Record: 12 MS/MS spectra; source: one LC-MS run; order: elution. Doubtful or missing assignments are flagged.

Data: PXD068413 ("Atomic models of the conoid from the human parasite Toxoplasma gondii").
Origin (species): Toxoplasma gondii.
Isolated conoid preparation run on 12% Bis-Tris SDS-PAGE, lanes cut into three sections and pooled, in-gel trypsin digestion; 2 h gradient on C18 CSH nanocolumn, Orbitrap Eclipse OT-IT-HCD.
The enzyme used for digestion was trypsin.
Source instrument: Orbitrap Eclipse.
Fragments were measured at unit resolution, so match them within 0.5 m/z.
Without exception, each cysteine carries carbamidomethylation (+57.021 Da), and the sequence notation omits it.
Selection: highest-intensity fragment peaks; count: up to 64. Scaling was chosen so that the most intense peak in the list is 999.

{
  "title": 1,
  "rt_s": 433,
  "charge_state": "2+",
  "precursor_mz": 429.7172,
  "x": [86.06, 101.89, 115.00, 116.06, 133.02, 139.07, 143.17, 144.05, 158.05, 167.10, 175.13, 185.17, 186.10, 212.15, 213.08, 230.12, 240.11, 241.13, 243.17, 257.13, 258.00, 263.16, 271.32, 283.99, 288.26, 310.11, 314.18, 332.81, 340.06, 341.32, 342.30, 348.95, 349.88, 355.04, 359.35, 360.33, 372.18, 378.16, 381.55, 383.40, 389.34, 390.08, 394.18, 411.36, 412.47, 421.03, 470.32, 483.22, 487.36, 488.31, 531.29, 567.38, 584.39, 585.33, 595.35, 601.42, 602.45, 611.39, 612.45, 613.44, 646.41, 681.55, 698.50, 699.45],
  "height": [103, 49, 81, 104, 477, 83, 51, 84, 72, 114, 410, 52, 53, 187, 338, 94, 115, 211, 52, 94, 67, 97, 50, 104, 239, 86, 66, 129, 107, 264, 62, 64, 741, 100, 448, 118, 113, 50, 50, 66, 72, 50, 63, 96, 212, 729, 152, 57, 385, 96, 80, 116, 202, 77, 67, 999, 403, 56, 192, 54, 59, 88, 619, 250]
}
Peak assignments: 175.13 [y1+ +R], 288.26 [y2+ +L], 359.35 [y3+ +A], 487.36 [y4+ +Q], 601.42 [y5+ +N], 698.50 [y6+ +P], 349.88 [y6++], 372.18 [b3+ +CPN], 158.05 [y1-NH3+], 271.32 [y2-NH3+], 341.32 [y3-H2O+], 470.32 [y4-NH3+], 584.39 [y5-NH3+], 240.11 [b2-H2O+], 483.22 [b4-NH3+], 133.02 [a1+], 230.12 [a2+], 421.03 [p-H2O++], 86.06 [immonium L/I], 360.33 [y3+ 13C], 488.31 [y4+ 13C], 585.33 [y5-NH3+ 13C], 602.45 [y5+ 13C], 699.45 [y6+ 13C]
Ranking:
1. CPNQALR	98%
Precursor mass error: +2.4 ppm | Explained intensity: 65% | Bonds covered: 6 of 6 | Organism: Toxoplasma gondii

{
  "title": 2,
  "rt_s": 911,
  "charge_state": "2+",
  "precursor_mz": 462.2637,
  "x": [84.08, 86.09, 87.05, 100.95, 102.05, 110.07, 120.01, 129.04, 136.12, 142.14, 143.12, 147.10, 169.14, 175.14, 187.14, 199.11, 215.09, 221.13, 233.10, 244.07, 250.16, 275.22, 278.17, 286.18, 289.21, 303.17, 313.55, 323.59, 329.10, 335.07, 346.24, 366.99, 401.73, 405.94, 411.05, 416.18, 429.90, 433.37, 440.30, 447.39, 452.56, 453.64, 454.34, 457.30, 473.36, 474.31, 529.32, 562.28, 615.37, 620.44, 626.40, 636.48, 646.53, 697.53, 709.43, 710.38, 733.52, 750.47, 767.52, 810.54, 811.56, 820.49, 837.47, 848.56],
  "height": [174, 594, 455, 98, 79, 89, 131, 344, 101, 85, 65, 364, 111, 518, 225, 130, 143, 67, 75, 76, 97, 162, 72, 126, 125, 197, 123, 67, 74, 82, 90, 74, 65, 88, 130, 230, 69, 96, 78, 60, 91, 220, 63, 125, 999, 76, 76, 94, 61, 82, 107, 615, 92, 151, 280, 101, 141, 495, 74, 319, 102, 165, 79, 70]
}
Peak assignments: 147.10 [y1+ +K], 275.22 [y2+ +K], 346.24 [y3+ +A], 433.37 [y4+ +S], 562.28 [y5+ +E], 709.43 [y6+ +F], 810.54 [y7+ +T], 405.94 [y7++], 215.09 [b2+ +LT], 129.04 [y1-H2O+], 187.14 [a2+], 120.01 [immonium F], 710.38 [y6+ 13C], 811.56 [y7+ 13C]
Ranking:
1. LTFESAKK	98%
Precursor mass error: +0.5 ppm | Explained intensity: 24% | Bonds covered: 7 of 7 | Organism: Toxoplasma gondii

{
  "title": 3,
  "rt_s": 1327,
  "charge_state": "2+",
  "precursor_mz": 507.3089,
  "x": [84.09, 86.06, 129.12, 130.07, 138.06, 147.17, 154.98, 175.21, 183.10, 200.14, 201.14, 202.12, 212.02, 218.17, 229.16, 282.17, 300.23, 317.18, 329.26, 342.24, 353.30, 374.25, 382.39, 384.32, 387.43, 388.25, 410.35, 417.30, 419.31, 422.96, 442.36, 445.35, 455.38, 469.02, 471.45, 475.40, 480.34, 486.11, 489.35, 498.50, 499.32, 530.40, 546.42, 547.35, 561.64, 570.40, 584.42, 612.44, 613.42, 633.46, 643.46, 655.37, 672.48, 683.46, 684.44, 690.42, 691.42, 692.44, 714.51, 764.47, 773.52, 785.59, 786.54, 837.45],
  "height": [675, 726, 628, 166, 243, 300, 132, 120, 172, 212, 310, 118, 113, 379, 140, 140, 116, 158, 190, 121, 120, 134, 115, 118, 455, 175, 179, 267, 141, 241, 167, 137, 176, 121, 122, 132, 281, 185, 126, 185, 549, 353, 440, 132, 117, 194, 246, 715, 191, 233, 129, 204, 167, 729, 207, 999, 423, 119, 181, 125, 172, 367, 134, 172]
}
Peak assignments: 175.21 [y1+ +R], 417.30 [y4+ +GGK], 530.40 [y5+ +L], 643.46 [y6+ +L], 714.51 [y7+ +A], 785.59 [y8+ +A], 229.16 [b2+ +EV], 300.23 [b3+ +A], 342.24 [y3-H2O+], 282.17 [b3-H2O+], 353.30 [b4-H2O+], 201.14 [a2+], 498.50 [p-H2O++], 86.06 [immonium L/I], 786.54 [y8+ 13C]
Ranking:
1. EVAALLGGKR	95%
Precursor mass error: +0.3 ppm | Explained intensity: 21% | Bonds covered: 6 of 9 | Organism: Toxoplasma gondii

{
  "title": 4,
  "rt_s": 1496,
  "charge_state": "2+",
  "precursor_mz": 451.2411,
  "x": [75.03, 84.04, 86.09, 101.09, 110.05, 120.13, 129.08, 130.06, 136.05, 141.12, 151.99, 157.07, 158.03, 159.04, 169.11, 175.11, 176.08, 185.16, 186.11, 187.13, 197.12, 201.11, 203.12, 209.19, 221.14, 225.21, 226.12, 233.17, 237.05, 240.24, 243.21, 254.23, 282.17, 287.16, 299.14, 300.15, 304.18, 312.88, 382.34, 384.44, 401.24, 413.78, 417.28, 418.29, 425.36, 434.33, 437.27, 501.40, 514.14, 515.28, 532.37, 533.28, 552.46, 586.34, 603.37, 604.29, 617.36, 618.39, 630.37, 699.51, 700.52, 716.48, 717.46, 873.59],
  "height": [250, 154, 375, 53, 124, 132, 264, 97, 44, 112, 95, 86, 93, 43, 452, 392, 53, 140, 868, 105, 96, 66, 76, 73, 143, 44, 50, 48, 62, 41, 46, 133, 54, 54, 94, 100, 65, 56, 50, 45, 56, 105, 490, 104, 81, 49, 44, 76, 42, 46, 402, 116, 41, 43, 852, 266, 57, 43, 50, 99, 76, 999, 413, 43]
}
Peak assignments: 175.11 [y1+ +R], 304.18 [y2+ +E], 417.28 [y3+ +L], 532.37 [y4+ +D], 603.37 [y5+ +A], 716.48 [y6+ +L], 186.11 [b2+ +GQ], 299.14 [b3+ +L], 157.07 [y1-H2O+], 287.16 [y2-NH3+], 515.28 [y4-NH3+], 586.34 [y5-NH3+], 413.78 [y7-H2O++], 169.11 [b2-NH3+], 282.17 [b3-NH3+], 158.03 [a2+ or y1-NH3+], 86.09 [immonium L/I], 418.29 [y3+ 13C], 533.28 [y4+ 13C], 604.29 [y5+ 13C], 717.46 [y6+ 13C]
Ranking:
1. GQLADLER	98%
Precursor mass error: +1.3 ppm | Explained intensity: 64% | Bonds covered: 6 of 7 | Organism: Toxoplasma gondii

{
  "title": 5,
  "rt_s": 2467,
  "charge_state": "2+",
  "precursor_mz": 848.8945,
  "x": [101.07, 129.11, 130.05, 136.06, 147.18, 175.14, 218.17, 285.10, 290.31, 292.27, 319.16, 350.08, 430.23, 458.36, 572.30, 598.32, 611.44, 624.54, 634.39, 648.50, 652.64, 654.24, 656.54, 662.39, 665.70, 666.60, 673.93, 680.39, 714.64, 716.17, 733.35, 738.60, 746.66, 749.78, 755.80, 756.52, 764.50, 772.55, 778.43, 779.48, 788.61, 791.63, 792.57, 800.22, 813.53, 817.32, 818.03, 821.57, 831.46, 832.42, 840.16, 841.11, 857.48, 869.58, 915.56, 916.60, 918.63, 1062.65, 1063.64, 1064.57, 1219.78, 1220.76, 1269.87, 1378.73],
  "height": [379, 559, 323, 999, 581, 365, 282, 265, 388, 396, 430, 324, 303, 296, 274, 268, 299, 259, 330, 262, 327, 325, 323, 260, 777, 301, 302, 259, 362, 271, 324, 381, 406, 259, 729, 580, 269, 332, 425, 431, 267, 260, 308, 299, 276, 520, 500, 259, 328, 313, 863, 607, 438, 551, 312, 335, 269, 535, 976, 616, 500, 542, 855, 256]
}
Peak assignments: none
Ranking: none found

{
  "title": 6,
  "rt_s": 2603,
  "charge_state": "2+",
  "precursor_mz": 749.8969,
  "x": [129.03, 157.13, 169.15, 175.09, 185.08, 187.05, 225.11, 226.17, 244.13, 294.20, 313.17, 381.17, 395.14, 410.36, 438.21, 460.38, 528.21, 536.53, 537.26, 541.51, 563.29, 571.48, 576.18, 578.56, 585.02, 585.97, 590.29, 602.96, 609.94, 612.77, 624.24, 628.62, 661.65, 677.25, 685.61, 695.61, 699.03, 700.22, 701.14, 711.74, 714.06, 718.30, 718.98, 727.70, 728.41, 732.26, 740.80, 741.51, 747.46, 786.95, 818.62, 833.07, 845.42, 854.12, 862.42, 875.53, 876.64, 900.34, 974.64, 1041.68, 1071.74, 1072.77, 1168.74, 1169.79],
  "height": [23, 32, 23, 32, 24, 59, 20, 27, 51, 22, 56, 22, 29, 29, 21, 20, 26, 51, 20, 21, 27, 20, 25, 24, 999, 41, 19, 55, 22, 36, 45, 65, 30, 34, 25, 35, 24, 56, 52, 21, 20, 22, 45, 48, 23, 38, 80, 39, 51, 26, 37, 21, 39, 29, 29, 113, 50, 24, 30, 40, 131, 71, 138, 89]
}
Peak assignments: 175.09 [y1+ +R], 460.38 [y4+ +TIA], 747.46 [y7+ +SAE], 818.62 [y8+ +A], 875.53 [y9+ +G], 974.64 [y10+ +V], 1071.74 [y11+ +P], 1168.74 [y12+ +P], 585.02 [y12++], 244.13 [b3+ +SGV], 157.13 [y1-H2O+], 226.17 [b3-H2O+], 313.17 [b4-H2O+], 876.64 [y9+ 13C], 1072.77 [y11+ 13C], 1169.79 [y12+ 13C]
Ranking:
1. SGVSPPVGASAETIAR	98%
Precursor mass error: +0.4 ppm | Explained intensity: 55% | Bonds covered: 9 of 15 | Organism: Toxoplasma gondii

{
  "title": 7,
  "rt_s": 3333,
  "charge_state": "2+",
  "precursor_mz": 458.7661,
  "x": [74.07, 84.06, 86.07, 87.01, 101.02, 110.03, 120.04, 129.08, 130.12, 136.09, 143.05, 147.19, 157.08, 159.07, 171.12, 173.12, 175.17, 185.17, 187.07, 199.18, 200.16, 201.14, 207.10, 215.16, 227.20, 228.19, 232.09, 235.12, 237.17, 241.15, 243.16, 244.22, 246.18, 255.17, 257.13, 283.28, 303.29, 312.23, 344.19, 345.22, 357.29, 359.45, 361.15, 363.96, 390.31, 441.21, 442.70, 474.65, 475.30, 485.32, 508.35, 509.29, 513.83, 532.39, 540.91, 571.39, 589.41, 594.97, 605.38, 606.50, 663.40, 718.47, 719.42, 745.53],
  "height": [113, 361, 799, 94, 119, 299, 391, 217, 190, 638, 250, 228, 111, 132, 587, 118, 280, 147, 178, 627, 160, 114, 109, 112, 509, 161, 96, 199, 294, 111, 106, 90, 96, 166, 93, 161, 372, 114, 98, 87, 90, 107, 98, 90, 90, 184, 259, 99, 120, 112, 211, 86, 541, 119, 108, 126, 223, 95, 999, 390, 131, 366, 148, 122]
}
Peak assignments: 175.17 [y1+ +R], 361.15 [y3+ +AD], 508.35 [y4+ +F], 605.38 [y5+ +P], 303.29 [y5++], 718.47 [y6+ +L], 199.18 [b2+ +VV], 312.23 [b3+ +L], 344.19 [y3-NH3+], 171.12 [a2+], 86.07 [immonium L/I], 120.04 [immonium F], 509.29 [y4+ 13C], 606.50 [y5+ 13C], 719.42 [y6+ 13C]
Ranking:
1. VVLPFADR	75%
2. anything else	25%

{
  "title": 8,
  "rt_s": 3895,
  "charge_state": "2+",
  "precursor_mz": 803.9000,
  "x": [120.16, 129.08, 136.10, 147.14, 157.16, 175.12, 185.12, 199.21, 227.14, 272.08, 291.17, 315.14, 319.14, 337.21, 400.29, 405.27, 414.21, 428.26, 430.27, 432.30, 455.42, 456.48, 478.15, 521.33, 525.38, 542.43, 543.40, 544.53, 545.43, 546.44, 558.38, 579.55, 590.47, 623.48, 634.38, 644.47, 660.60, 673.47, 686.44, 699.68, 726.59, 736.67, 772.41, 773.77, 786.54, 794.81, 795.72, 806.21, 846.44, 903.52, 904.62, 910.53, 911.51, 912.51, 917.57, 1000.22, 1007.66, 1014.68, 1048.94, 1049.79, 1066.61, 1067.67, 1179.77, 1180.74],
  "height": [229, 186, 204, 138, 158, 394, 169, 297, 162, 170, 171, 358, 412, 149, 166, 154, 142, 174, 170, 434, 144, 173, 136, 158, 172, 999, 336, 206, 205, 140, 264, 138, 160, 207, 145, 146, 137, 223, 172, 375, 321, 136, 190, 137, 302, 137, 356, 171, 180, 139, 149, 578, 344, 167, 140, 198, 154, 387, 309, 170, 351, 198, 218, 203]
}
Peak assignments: none
Ranking: unidentified

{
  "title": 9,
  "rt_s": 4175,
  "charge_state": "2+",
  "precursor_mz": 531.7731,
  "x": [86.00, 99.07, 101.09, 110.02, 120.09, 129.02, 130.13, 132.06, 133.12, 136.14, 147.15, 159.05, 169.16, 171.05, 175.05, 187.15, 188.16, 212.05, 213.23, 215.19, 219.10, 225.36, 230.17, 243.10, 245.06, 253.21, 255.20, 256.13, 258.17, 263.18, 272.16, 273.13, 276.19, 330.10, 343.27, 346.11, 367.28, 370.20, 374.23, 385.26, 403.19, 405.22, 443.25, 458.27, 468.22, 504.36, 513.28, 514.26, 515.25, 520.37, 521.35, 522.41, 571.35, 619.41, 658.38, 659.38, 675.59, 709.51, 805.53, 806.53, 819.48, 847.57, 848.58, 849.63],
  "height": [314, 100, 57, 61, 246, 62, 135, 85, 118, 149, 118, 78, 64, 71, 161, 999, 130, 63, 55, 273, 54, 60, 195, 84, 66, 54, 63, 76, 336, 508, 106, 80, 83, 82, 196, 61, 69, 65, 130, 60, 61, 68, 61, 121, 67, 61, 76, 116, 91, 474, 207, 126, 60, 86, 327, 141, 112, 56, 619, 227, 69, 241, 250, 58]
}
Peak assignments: 175.05 [y1+ +R], 272.16 [y2+ +P], 343.27 [y3+ +A], 458.27 [y4+ +D], 571.35 [y5+ +L], 658.38 [y6+ +S], 805.53 [y7+ +F], 258.17 [b2+ +AW], 405.22 [b3+ +F], 255.20 [y2-NH3+], 230.17 [a2+], 86.00 [immonium L/I], 120.09 [immonium F], 159.05 [immonium W], 659.38 [y6+ 13C], 806.53 [y7+ 13C]
Ranking:
1. AWFSLDAPR	95%
Precursor mass error: +2.1 ppm | Explained intensity: 34% | Bonds covered: 7 of 8 | Organism: Toxoplasma gondii

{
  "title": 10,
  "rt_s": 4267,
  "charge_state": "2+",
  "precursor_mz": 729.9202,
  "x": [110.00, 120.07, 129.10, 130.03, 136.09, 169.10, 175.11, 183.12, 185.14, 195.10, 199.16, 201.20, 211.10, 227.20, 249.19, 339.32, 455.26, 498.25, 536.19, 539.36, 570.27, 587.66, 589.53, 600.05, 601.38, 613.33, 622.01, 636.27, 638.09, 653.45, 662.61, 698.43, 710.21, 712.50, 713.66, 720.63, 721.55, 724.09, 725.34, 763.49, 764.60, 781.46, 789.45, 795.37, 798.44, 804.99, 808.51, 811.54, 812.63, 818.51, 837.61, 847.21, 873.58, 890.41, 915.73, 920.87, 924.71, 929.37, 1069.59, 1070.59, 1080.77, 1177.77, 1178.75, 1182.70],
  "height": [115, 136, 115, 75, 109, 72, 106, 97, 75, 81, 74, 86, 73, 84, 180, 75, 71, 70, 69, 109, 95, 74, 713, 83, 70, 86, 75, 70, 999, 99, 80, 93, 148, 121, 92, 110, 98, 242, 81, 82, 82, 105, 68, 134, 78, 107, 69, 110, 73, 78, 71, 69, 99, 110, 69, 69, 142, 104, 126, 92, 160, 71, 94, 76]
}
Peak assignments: 175.11 [y1+ +R], 613.33 [y5+], 712.50 [y6+ +V], 811.54 [y7+ +V], 1080.77 [y10+ +PGD], 1177.77 [y11+ +P], 589.53 [y11++], 638.09 [y12++ +P], 185.14 [b2+ +LA], 818.51 [a9+], 812.63 [y7+ 13C]
Ranking:
1. LAPPPGDVVVELPR	85%
2. anything else	15%
Precursor mass error: +1.1 ppm | Explained intensity: 34% | Bonds covered: 7 of 13 | Organism: Toxoplasma gondii

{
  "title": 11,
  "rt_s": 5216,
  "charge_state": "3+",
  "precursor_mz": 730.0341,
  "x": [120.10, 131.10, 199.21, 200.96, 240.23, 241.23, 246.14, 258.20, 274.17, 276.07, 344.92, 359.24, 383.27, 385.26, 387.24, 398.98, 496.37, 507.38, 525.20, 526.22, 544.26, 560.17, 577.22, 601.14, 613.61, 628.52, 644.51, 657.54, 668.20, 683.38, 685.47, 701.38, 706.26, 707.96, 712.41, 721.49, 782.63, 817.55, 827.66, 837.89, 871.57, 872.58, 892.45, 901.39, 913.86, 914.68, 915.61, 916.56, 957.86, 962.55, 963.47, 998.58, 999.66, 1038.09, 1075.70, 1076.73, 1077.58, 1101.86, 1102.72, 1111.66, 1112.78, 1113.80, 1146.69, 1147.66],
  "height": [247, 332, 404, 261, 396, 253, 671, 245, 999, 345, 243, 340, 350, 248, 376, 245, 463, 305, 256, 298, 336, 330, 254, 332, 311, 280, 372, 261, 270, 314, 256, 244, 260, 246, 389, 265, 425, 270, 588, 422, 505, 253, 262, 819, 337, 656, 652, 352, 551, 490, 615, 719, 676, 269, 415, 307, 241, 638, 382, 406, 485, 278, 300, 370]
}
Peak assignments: 496.37 [y4+], 998.58 [y9+], 1111.66 [y10+ +L], 706.26 [y13++ +ADL], 827.66 [y15++ +QD], 901.39 [y16++ +F], 601.14 [y16+++], 957.86 [y17++ +I], 274.17 [b2+ +IC], 387.24 [b3+ +I], 963.47 [b8+], 246.14 [a2+], 359.24 [y3+ or a3+], 782.63 [b14++ or y7+], 120.10 [immonium F]
Ranking:
1. ICIFQDADLLSESAQHALR at M+1	90%
Explained intensity: 32% | Bonds covered: 8 of 18

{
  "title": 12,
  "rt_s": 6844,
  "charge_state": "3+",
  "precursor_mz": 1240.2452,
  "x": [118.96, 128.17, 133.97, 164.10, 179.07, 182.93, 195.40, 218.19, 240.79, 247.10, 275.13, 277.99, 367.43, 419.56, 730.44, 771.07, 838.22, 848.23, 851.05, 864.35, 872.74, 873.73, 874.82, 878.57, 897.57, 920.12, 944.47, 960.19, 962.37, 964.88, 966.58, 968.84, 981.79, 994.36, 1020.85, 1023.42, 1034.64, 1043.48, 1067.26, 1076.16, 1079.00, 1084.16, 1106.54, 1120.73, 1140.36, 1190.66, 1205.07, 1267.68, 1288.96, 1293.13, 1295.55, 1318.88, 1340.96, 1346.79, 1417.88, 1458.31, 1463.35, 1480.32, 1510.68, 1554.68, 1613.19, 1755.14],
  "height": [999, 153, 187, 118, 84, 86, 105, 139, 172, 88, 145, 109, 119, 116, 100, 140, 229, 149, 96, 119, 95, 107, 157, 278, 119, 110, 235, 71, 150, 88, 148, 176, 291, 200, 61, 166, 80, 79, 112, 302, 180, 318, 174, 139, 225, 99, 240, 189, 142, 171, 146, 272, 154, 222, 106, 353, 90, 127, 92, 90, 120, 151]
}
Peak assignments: none
Ranking: not identified